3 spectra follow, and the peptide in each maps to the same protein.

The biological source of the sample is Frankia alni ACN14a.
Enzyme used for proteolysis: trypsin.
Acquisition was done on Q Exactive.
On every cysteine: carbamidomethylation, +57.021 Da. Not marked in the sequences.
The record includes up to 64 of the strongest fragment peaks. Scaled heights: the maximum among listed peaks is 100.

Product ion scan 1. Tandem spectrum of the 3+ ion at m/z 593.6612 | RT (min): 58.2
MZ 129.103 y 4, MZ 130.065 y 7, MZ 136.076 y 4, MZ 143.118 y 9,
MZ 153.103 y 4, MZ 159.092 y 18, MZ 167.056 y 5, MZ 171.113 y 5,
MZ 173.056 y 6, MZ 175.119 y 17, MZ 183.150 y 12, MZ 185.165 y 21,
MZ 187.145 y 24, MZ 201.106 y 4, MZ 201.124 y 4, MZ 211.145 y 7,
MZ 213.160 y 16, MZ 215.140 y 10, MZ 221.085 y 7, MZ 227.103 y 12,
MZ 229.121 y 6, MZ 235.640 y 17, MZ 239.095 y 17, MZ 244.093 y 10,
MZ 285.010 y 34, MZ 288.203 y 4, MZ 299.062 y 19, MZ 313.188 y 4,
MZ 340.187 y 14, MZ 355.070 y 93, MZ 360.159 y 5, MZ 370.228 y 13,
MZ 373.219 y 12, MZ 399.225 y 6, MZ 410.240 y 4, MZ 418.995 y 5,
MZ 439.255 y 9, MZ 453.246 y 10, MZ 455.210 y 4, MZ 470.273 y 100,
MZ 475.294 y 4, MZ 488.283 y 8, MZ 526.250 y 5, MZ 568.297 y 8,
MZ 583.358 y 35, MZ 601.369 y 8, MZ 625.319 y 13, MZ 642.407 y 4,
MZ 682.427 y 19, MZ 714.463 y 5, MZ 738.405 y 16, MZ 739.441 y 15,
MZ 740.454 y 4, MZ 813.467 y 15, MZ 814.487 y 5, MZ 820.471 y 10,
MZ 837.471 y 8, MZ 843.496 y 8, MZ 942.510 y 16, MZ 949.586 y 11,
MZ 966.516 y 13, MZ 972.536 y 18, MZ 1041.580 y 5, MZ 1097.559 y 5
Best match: VLADPELVEMVLPPTR
Posterior probability: 0.99
Next best: -
Ions assigned: y1 175.119, LP-CO internal 183.150, a2 185.165, LP internal 211.145, b2 213.160, PE internal 227.103, y4^2 235.640, PEL internal 340.187, VEM internal 360.159, y3 373.219, b4 399.225, PELV internal 439.255, y4-NH3 453.246, y4 470.273, PELVE internal 568.297, y5 583.358, b6 625.319, y6 682.427, b7 738.405, y7 813.467, b8 837.471, y8 942.510, b9 966.516, y9 1041.580, b10 1097.559

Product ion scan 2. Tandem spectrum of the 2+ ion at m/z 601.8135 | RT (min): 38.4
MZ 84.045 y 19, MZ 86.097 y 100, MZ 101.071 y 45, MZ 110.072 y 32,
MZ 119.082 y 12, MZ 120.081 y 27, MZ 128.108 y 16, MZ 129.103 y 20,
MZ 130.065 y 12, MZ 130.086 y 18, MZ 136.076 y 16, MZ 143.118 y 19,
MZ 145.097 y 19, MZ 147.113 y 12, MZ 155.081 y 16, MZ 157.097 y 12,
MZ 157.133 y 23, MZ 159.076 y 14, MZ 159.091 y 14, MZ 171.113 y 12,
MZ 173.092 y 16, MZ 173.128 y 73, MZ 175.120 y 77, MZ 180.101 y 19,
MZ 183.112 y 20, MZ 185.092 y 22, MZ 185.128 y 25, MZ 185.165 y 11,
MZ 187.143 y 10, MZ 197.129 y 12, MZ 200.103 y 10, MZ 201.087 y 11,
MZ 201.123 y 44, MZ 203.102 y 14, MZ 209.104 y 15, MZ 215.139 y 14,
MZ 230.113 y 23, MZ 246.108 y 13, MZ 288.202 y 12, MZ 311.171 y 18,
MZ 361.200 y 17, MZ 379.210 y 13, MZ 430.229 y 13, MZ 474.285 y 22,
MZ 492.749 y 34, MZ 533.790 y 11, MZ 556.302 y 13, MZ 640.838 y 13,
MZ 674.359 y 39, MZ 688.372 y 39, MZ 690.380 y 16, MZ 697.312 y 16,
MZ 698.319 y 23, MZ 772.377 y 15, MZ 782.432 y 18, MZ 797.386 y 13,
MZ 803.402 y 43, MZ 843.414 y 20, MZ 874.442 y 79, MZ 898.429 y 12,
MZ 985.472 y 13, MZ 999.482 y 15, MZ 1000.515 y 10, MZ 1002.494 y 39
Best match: VTQAEAELWR
Posterior probability: 0.99
Next best: -
Ions assigned: E-H2O immonium 84.045, L/I immonium 86.097, Q immonium 101.071, W immonium 159.091, AE-CO internal 173.092, a2 173.128, y1 175.120, b2-H2O 183.112, QA internal 200.103, AE internal 201.087, b2 201.123, TQ internal 230.113, b3-H2O 311.171, y2 361.200, y3 474.285, y8-H2O^2 492.749, y5 674.359, y6 803.402, y7 874.442, y8-NH3 985.472, y8 1002.494

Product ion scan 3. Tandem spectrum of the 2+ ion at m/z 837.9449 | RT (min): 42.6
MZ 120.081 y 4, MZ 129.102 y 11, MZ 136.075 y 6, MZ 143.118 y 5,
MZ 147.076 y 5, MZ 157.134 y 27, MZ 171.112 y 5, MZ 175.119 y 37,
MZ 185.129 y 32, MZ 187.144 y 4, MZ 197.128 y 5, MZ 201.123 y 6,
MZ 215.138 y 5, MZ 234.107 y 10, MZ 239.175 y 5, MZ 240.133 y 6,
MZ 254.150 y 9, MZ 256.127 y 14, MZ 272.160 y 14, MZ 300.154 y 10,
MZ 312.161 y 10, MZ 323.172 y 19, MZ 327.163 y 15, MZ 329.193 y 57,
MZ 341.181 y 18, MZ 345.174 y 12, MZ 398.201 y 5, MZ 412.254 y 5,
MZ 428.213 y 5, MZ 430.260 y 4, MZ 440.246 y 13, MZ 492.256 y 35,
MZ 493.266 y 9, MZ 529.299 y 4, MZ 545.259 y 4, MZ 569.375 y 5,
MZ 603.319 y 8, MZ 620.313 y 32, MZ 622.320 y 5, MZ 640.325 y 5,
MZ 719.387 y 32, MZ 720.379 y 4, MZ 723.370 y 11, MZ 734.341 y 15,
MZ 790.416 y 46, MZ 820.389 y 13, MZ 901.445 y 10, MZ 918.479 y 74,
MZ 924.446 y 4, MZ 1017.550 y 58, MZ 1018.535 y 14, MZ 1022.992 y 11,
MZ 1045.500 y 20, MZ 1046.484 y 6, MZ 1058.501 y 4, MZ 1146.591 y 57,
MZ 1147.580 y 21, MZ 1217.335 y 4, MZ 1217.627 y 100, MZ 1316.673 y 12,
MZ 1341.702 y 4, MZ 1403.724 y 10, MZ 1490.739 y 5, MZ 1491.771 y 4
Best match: ALSSVAEVQAVQYPGR
Posterior probability: 0.99
Next best: -
Ions assigned: Y immonium 136.075, VA-CO internal 143.118, a2 157.134, VA internal 171.112, y1 175.119, b2 185.129, LS internal 201.123, b3-H2O 254.150, b3 272.160, VAE internal 300.154, y3 329.193, b4-H2O 341.181, SSVA internal 345.174, AEVQ internal 428.213, b5-H2O 440.246, y4 492.256, b6 529.299, y5 620.313, b7-H2O 640.325, y6 719.387, y7 790.416, y8-NH3 901.445, y8 918.479, y9 1017.550, y10 1146.591, y11 1217.627, y13 1403.724

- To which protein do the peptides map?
  Thioesterase involved in non-ribosomal peptide biosynthesis (FRAAL3859, Q0RJ13).

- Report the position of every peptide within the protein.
  ALSSVAEVQAVQYPGR (44-59), VLADPELVEMVLPPTR (158-173), VTQAEAELWR (205-214).

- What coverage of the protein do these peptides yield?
  Of 258 residues, they cover 42 (16%).